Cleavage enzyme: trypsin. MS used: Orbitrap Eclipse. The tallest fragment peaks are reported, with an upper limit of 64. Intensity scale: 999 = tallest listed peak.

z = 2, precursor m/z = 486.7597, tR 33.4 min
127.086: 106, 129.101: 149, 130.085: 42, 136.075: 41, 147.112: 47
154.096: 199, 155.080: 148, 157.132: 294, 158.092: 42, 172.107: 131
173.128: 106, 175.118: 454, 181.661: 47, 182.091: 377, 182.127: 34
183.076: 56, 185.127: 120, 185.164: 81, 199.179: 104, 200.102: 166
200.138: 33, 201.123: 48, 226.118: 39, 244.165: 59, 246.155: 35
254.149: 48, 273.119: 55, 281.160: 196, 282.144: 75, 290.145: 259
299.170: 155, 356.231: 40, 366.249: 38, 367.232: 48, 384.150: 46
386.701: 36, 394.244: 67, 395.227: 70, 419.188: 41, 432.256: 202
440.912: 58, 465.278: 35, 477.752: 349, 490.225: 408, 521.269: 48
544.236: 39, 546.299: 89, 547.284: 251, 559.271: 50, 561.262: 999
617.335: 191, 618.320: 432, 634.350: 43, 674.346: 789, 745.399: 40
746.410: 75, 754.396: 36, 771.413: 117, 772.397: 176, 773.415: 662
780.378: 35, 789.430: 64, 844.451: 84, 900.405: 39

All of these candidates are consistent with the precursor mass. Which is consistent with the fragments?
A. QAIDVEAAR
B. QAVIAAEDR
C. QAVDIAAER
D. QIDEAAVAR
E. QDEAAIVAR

B

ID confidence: 99%
Peaks accounted for:
  175.12 y1 +R
  290.15 y2 +D
  419.19 y3 +E
  490.23 y4 +A
  561.26 y5 +A
  674.35 y6 +I
  773.42 y7 +V
  844.45 y8 +A
  200.10 b2 +QA
  299.17 b3 +V
  158.09 y1-17
  273.12 y2-17
  544.24 y5-17
  182.09 b2-18
  183.08 b2-17
  281.16 b3-18
  282.14 b3-17
  394.24 b4-18
  395.23 b4-17
  465.28 b5-18
  172.11 a2
  477.75 parent-18^2
  157.13 int. IA-28
  185.13 int. IA